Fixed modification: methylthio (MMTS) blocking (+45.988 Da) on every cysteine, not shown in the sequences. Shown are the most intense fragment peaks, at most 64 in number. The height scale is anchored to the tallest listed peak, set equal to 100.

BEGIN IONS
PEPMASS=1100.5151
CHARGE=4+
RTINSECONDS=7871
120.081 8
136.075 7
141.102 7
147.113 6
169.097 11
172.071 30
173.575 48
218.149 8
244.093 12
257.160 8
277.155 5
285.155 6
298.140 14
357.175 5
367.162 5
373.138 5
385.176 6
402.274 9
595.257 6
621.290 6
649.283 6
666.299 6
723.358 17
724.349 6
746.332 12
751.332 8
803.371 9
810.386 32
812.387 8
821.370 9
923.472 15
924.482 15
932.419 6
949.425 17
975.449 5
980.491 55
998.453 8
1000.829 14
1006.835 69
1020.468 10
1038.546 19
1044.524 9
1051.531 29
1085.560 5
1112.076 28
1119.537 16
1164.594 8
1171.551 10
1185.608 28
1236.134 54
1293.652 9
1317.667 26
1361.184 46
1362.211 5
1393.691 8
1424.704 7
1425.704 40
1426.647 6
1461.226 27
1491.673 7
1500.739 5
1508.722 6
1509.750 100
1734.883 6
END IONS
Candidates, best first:
1) YLSQEEAQAVDQELFNEYQFSVDQLMELAGLSCATAIAK, probability 90%
Mods: only the fixed ones
Calculated mass: 4398.0382 Da
Matched intensity: 30%
Bonds covered: 18 of 38
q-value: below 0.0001
Neutral mass: 4398.031 Da
Residues whose order the peaks leave open: Y1-L2, S3-E5, E6-A7, D11-E13, L14-L25, C33-T35, A36-I37
Fragment ions: [(147.113, "y1+"), (218.149, "y2+"), (402.274, "y4+"), (723.358, "y7+"), (810.386, "y8+"), (923.472, "y9+"), (980.491, "y10+"), (1051.531, "y11+"), (1164.594, "y12+"), (1293.652, "y13+"), (1424.704, "y14+"), (277.155, "b2+"), (621.290, "b5+"), (821.370, "b7+"), (949.425, "b8+"), (1020.468, "b9+"), (1119.537, "b10+"), (1491.673, "b13+"), (803.371, "b7-H2O+"), (357.175, "internal-DQL"), (373.138, "internal-DQE"), (120.081, "immonium F"), (136.075, "immonium Y"), (924.482, "y9+ isotope")]

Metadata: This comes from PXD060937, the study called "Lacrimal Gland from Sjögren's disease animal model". Source species: Mus musculus. Sample details: material: lacrimal gland; strain: BALB/c; health: healthy control; time: 38 weeks of age; extract: urea lysate, S-Trap tryptic digest. The proteins underwent trypsin digestion. Setup: Orbitrap Fusion ETD, HCD.